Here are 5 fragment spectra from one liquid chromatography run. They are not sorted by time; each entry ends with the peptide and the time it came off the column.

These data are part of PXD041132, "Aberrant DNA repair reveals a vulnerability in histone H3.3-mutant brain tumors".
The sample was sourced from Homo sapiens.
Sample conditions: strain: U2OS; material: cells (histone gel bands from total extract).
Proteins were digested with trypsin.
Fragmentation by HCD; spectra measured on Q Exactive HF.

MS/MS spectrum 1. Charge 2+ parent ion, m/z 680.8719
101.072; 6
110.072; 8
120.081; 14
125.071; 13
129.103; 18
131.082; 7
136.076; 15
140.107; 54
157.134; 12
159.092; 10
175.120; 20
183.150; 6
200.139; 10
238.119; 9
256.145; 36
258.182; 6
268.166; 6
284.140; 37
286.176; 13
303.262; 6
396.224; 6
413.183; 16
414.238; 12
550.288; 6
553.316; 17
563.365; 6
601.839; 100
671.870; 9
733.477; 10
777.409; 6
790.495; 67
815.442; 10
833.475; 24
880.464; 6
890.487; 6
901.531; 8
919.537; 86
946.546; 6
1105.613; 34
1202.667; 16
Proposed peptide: GTPWEGGLFKLR, 99%
Fragment assignments:
101.072; 6 [?]
110.072; 8 [?]
120.081; 14 [imm F]
125.071; 13 [?]
129.103; 18 [?]
131.082; 7 [a2]
136.076; 15 [?]
140.107; 54 [?]
157.134; 12 [?]
159.092; 10 [imm W]
175.120; 20 [y1]
183.150; 6 [?]
200.139; 10 [?]
238.119; 9 [b3-H2O]
256.145; 36 [internal PW-CO]
258.182; 6 [?]
268.166; 6 [?]
284.140; 37 [internal PW]
286.176; 13 [?]
303.262; 6 [?]
396.224; 6 [?]
413.183; 16 [internal PWE]
414.238; 12 [?]
550.288; 6 [?]
553.316; 17 [y9²⁺]
563.365; 6 [y4]
601.839; 100 [y10²⁺]
671.870; 9 [prec-H2O²⁺]
733.477; 10 [y6]
777.409; 6 [?]
790.495; 67 [y7]
815.442; 10 [?]
833.475; 24 [?]
880.464; 6 [?]
890.487; 6 [?]
901.531; 8 [y8-H2O]
919.537; 86 [y8]
946.546; 6 [?]
1105.613; 34 [y9]
1202.667; 16 [y10]
RT: 57.7 min

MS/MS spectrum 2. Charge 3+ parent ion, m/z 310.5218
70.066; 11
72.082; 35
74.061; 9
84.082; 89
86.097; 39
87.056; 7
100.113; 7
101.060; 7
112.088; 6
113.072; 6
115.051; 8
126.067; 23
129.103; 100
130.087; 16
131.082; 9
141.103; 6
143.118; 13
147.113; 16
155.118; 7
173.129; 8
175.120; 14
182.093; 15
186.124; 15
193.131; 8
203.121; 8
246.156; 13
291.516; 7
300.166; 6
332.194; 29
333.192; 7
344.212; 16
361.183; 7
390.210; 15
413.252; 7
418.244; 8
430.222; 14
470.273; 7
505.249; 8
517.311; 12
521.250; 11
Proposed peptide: GGKGLGKGGAK, 99%
Fragment assignments:
70.066; 11 [?]
72.082; 35 [?]
74.061; 9 [y1²⁺]
84.082; 89 [imm K-NH3]
86.097; 39 [imm L/I]
87.056; 7 [a2]
100.113; 7 [?]
101.060; 7 [?]
112.088; 6 [?]
113.072; 6 [b3-H2O²⁺]
115.051; 8 [b2]
126.067; 23 [?]
129.103; 100 [y1-H2O]
130.087; 16 [y1-NH3]
131.082; 9 [?]
141.103; 6 [?]
143.118; 13 [?]
147.113; 16 [y1]
155.118; 7 [?]
173.129; 8 [?]
175.120; 14 [?]
182.093; 15 [?]
186.124; 15 [?]
193.131; 8 [?]
203.121; 8 [?]
246.156; 13 [?]
291.516; 7 [y10³⁺]
300.166; 6 [b4]
332.194; 29 [y4]
333.192; 7 [?]
344.212; 16 [y8²⁺]
361.183; 7 [?]
390.210; 15 [?]
413.252; 7 [b5]
418.244; 8 [?]
430.222; 14 [?]
470.273; 7 [b6]
505.249; 8 [?]
517.311; 12 [y6]
521.250; 11 [?]
RT: 23.0 min

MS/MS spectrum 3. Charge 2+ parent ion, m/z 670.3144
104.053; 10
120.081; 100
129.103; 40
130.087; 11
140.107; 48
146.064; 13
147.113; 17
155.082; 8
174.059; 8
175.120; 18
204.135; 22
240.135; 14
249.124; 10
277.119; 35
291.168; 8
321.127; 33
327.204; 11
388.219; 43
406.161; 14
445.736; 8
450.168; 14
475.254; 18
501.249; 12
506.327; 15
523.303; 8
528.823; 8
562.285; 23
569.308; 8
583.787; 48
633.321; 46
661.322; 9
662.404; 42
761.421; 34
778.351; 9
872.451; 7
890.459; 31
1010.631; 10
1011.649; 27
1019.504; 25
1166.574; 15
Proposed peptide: [+42.0106]-MFEEKASSPSGK, 99%
Fragment assignments:
104.053; 10 [imm M]
120.081; 100 [imm F]
129.103; 40 [y1-H2O]
130.087; 11 [y1-NH3]
140.107; 48 [?]
146.064; 13 [a1]
147.113; 17 [y1]
155.082; 8 [?]
174.059; 8 [b1]
175.120; 18 [?]
204.135; 22 [y2]
240.135; 14 [?]
249.124; 10 [internal FE-CO]
277.119; 35 [internal FE]
291.168; 8 [y3]
321.127; 33 [b2]
327.204; 11 [?]
388.219; 43 [y4]
406.161; 14 [internal FEE]
445.736; 8 [y9²⁺]
450.168; 14 [b3]
475.254; 18 [y5]
501.249; 12 [y10-H2O²⁺]
506.327; 15 [?]
523.303; 8 [?]
528.823; 8 [?]
562.285; 23 [y6]
569.308; 8 [?]
583.787; 48 [y11²⁺]
633.321; 46 [y7]
661.322; 9 [?]
662.404; 42 [?]
761.421; 34 [y8]
778.351; 9 [b6]
872.451; 7 [y9-H2O]
890.459; 31 [y9]
1010.631; 10 [?]
1011.649; 27 [?]
1019.504; 25 [y10]
1166.574; 15 [y11]
RT: 41.7 min

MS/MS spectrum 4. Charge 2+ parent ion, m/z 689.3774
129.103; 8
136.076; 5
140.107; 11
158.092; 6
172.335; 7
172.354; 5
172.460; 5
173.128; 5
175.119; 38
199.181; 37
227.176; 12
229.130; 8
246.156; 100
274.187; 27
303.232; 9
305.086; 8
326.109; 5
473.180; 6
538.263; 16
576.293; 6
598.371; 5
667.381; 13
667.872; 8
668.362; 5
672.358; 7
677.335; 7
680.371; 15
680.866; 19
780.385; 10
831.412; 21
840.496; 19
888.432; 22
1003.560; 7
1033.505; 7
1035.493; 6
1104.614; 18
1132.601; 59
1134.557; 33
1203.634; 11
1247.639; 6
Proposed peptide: IITNRLEYEAR, 99%
Fragment assignments:
129.103; 8 [?]
136.076; 5 [imm Y]
140.107; 11 [?]
158.092; 6 [y1-NH3]
172.335; 7 [?]
172.354; 5 [?]
172.460; 5 [?]
173.128; 5 [?]
175.119; 38 [y1]
199.181; 37 [a2]
227.176; 12 [b2]
229.130; 8 [y2-NH3]
246.156; 100 [y2]
274.187; 27 [?]
303.232; 9 [?]
305.086; 8 [?]
326.109; 5 [?]
473.180; 6 [?]
538.263; 16 [y4]
576.293; 6 [y9²⁺]
598.371; 5 [b5]
667.381; 13 [?]
667.872; 8 [?]
668.362; 5 [?]
672.358; 7 [?]
677.335; 7 [?]
680.371; 15 [prec-H2O²⁺]
680.866; 19 [prec-NH3²⁺]
780.385; 10 [y6]
831.412; 21 [?]
840.496; 19 [b7]
888.432; 22 [?]
1003.560; 7 [b8]
1033.505; 7 [y8-NH3]
1035.493; 6 [?]
1104.614; 18 [a9]
1132.601; 59 [b9]
1134.557; 33 [y9-NH3]
1203.634; 11 [b10]
1247.639; 6 [y10-NH3]
RT: 42.2 min

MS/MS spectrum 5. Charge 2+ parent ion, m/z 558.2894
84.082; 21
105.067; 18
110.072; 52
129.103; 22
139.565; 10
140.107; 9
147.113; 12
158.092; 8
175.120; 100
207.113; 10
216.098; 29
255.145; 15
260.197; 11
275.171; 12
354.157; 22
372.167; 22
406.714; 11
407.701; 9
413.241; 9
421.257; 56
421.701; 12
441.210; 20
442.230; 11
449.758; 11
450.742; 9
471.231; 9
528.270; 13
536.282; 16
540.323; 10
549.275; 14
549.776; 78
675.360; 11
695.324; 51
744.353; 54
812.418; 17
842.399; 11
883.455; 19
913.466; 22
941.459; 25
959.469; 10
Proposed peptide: SQAHRDFVR, 99%
Fragment assignments:
84.082; 21 [?]
105.067; 18 [?]
110.072; 52 [imm H]
129.103; 22 [?]
139.565; 10 [?]
140.107; 9 [?]
147.113; 12 [?]
158.092; 8 [y1-NH3]
175.120; 100 [y1]
207.113; 10 [?]
216.098; 29 [b2]
255.145; 15 [?]
260.197; 11 [?]
275.171; 12 [?]
354.157; 22 [?]
372.167; 22 [?]
406.714; 11 [y6-NH3²⁺]
407.701; 9 [?]
413.241; 9 [?]
421.257; 56 [y3]
421.701; 12 [b7²⁺]
441.210; 20 [?]
442.230; 11 [y7-NH3²⁺]
449.758; 11 [?]
450.742; 9 [y7²⁺]
471.231; 9 [b8²⁺]
528.270; 13 [?]
536.282; 16 [y4]
540.323; 10 [?]
549.275; 14 [prec-H2O²⁺]
549.776; 78 [prec-NH3²⁺]
675.360; 11 [y5-NH3]
695.324; 51 [b6]
744.353; 54 [?]
812.418; 17 [y6-NH3]
842.399; 11 [b7]
883.455; 19 [y7-NH3]
913.466; 22 [a8]
941.459; 25 [b8]
959.469; 10 [?]
RT: 29.0 min